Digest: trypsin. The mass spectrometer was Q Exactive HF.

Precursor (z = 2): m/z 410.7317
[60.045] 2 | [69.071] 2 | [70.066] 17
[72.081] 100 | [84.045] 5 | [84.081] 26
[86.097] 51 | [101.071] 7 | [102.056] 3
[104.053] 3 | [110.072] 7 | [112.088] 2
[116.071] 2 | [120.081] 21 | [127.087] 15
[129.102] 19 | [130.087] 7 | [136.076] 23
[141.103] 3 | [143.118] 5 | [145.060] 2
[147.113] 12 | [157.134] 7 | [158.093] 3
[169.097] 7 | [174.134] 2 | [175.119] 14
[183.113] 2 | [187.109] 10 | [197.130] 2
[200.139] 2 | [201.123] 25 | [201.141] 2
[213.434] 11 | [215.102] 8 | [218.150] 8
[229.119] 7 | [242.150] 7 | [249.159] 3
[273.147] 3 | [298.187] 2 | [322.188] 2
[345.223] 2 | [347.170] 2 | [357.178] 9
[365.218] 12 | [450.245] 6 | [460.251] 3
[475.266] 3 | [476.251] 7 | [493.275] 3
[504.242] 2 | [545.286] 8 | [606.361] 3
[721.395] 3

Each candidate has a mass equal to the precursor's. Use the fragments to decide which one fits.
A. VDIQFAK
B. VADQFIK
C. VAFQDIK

Final answer: A, VDIQFAK. b and y ions that find a matching peak: 7 for A, 2 for B and 2 for C.

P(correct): 99%
Annotated peaks: 72.081 = V immonium | 84.045 = Q-NH3 immonium | 84.081 = K-NH3 immonium | 86.097 = L/I immonium | 101.071 = Q immonium | 120.081 = F immonium | 129.102 = y1-H2O | 130.087 = y1-NH3 | 147.113 = y1 | 187.109 = a2 | 200.139 = y2-H2O | 201.123 = y2-NH3 | 215.102 = b2 | 218.150 = y2 | 229.119 = internal DI | 242.150 = internal IQ | 347.170 = internal QFA | 357.178 = internal DIQ | 365.218 = y3 | 475.266 = y4-H2O | 476.251 = y4-NH3 | 493.275 = y4 | 504.242 = internal DIQF | 606.361 = y5 | 721.395 = y6